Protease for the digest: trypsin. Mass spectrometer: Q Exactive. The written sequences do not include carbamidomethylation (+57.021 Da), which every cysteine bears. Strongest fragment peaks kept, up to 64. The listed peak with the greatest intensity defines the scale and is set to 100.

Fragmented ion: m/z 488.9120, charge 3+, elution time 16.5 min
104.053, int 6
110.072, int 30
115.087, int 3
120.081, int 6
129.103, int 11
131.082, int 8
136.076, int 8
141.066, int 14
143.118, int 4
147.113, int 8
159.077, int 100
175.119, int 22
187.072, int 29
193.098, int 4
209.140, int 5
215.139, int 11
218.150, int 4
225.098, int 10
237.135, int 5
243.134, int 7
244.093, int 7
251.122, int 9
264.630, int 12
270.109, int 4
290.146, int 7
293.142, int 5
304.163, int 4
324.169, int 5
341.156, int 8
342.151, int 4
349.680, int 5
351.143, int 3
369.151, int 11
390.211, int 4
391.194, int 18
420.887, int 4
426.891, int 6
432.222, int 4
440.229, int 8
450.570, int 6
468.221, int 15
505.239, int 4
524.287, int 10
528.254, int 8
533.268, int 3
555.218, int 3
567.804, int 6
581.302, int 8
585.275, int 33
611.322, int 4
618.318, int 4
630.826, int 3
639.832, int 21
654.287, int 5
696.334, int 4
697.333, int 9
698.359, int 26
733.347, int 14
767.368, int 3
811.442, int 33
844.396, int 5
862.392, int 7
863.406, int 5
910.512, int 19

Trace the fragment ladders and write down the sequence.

The 3+ precursor ion, m/z 488.9120, has neutral mass 1463.714 Da.

y ladder, starting at 19.018 for water plus a proton, read from the C-terminus:
y1 175.119: +156.101 = R
y2 304.163: +129.044 = E
y3 391.194: +87.031 = S
y4 528.254: +137.060 = H
y5 585.275: +57.021 = G
y6 698.359: +113.084 = L/I
y7 811.442: +113.083 = L/I
y8 910.512: +99.070 = V
Step from the last y ion to MH+: 554.21 = an unresolved gap

b ladder from the N-terminus, baseline proton = 1.007:
b? 187.072: +186.065 = possibly W, or A + D, or E + G (order not shown)
b? 244.093: +57.021 = G
b? 555.218: +311.125 = an unresolved gap
b? 654.287: +99.069 = V
b? 767.368: +113.081 = L/I

Together the steps give [186.065 Da]G[311.125 Da]VLLGHSER, with each open stretch written as its mass. Read L as L or I.

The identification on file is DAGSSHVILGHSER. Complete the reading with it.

- DA: calculated 186.064, observed 186.065
- SSH: calculated 311.123, observed 311.125
Calculated mass 1463.712 Da; observed 1463.714 Da.

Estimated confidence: 99%
Annotation: 110.072 (imm H), 159.077 (a2), 175.119 (y1), 187.072 (b2), 209.140 (HV-CO internal), 225.098 (SH internal), 237.135 (HV internal), 244.093 (b3), 264.630 (y4^2), 293.142 (y5^2), 304.163 (y2), 324.169 (SHV internal), 349.680 (y6^2), 369.151 (GSSH internal), 391.194 (y3), 426.891 (y12^3), 450.570 (y13^3), 524.287 (y9^2), 528.254 (y4), 555.218 (b6), 567.804 (y10^2), 585.275 (y5), 611.322 (y11^2), 630.826 (y12-H2O^2), 639.832 (y12^2), 654.287 (b7), 698.359 (y6), 767.368 (b8), 811.442 (y7), 910.512 (y8)
Probable second peptide in the scan: IEDIDQSR [z=2] - 243.134 (b2), 390.211 (y3), 505.239 (y4), 618.318 (y5), 733.347 (y6), 862.392 (y7)